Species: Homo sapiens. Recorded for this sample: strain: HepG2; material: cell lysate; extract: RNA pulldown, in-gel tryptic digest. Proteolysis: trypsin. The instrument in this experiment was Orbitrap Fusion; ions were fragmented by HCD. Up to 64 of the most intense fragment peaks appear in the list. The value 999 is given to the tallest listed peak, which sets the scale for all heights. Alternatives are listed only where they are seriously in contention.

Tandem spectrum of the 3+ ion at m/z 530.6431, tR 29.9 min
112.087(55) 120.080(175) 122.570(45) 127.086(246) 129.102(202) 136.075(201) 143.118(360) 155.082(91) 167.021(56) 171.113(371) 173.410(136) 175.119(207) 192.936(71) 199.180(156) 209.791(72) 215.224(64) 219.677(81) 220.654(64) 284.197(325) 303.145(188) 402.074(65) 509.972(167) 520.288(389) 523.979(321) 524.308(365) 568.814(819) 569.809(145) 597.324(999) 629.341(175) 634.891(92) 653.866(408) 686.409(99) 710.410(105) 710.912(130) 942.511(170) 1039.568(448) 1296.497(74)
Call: AVLLGPPGAGKGTQAPR (almost certain, 99%)
Chemical formula: C70H120N22O20 | Error: +1.6 ppm | Matched intensity: 65% | Bonds covered: 8 of 16 | From protein: Adenylate kinase 2, mitochondrial (AK2, P54819) | Protein positions: 18-34 | Taxon: Homo sapiens | Observed mass: 1588.907 Da | Residues the ladder does not order: A1-V2, G8-K11, G12-P16
Peak assignments:
y_13++: 597.324
y_12++: 568.814
y_11: 1039.568
y_14++: 653.866
y_11++: 520.288
b_2: 171.113
a_2: 143.118
b_3: 284.197
int GP-CO: 127.086
y_1: 175.119
y_6: 629.341
y_10: 942.511
y_15++ isotope: 710.912
y_15++: 710.410
int GP: 155.082
imm(R-NH3): 112.087